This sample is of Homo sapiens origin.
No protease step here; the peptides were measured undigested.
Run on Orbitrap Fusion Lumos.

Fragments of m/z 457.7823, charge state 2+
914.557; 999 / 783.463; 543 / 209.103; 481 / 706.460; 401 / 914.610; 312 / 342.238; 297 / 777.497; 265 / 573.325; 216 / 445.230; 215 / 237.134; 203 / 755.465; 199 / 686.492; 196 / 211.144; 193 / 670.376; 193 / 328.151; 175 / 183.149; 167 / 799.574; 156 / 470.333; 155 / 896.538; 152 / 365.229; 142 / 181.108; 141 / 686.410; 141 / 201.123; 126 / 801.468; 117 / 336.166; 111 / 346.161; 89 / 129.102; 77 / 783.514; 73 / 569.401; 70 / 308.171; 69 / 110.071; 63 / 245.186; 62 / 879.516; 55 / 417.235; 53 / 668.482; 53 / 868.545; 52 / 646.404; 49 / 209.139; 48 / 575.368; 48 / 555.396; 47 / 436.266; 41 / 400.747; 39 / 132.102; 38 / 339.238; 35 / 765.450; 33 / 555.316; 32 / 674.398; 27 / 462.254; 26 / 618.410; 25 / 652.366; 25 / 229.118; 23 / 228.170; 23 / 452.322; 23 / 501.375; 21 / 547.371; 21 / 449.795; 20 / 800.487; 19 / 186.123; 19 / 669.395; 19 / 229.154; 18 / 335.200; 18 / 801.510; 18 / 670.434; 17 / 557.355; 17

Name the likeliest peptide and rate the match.
HAHVKPLL (99%)

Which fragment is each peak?
132.102 is y1, 245.186 is y2, 342.238 is y3, 470.333 is y4, 569.401 is y5, 706.460 is y6, 777.497 is y7, 209.103 is b2, 346.161 is b3, 445.230 is b4, 573.325 is b5, 670.376 is b6, 783.463 is b7, 452.322 is y4-H2O, 328.151 is b3-H2O, 555.316 is b5-H2O, 652.366 is b6-H2O, 765.450 is b7-H2O, 181.108 is a2, 417.235 is a4, 755.465 is a7, 914.557 is precursor, 183.149 is int. PL-CO, 209.139 is int. HV-CO, 211.144 is int. PL, 228.170 is int. VK, 237.134 is int. HV, 308.171 is int. AHV, 339.238 is int. KPL, 365.229 is int. HVK, 436.266 is int. AHVK, 110.071 is H immonium

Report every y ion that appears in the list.
y1, y2, y3, y4, y5, y6 and y7.

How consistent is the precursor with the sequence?
theoretical_mz=457.7822; error=+0.3 ppm.